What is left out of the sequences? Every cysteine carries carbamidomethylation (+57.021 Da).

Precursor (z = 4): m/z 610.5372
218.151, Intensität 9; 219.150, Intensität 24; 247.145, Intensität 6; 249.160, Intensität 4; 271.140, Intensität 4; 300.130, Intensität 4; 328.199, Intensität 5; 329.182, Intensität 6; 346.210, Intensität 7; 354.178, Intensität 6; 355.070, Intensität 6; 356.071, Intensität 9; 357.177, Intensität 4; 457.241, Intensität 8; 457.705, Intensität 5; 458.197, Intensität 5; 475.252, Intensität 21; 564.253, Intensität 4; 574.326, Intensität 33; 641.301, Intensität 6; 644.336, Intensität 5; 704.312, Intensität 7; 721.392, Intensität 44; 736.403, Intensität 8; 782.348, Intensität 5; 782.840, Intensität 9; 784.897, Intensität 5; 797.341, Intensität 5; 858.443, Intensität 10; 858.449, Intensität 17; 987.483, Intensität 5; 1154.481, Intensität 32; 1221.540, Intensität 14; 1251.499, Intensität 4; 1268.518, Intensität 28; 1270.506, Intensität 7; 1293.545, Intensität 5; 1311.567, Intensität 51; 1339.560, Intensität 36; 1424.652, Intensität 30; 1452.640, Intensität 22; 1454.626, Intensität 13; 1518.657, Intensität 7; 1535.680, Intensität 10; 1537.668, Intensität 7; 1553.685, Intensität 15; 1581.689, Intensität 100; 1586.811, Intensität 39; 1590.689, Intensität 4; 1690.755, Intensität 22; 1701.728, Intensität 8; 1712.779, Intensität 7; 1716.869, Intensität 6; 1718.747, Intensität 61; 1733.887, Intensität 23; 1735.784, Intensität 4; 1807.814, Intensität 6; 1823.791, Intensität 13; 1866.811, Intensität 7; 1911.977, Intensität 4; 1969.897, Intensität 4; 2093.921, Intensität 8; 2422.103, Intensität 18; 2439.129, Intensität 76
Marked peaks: y2 +AK at 218.151, y3 +Q at 346.210, y4 +E at 475.252, y5 +V at 574.326, y6 +F at 721.392, y7 +H at 858.449, y8 +E at 987.483, y13 at 1535.680, y15 +SL at 1735.784, y17 +YA at 1969.897, b4 at 300.130, b12 at 1154.481, b13 +N at 1268.518, b14 +A at 1339.560, b15 +I at 1452.640, b16 +E at 1581.689, b17 +H at 1718.747, b20 +FVE at 2093.921, y3-H2O at 328.199, y3-NH3 at 329.182, y4-H2O at 457.241, y13-NH3 at 1518.657, b13-NH3 at 1251.499, b17-NH3 at 1701.728, a14 at 1311.567, a15 at 1424.652, a16 at 1553.685, a17 at 1690.755, prec at 2439.129, internal FV-CO at 219.150, internal FV at 247.145, internal NGV at 271.140, internal VEQ at 357.177
Best candidate: GANGVAYASLPDNAIEHFVEQAK with a calcium ion in place of two protons (+37.947 Da) (unlocalised) (confidence 90%)
Taxon: Sordaria macrospora

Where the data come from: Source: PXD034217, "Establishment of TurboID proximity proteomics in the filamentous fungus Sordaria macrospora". Sample origin: Sordaria macrospora. Recorded for this sample: material: mycelium; medium: Sordaria Westergaard's medium with 50 nM biotin and 40 mg/L arginine; time: 4 days growth; treatment: biotin boost 10 µM, 30 min; extract: biotin affinity purification (Strep-Tactin). Proteolysis was carried out with trypsin. Spectrometer: Q Exactive HF. The software merged each recognised isotope cluster into one peak at charge 1.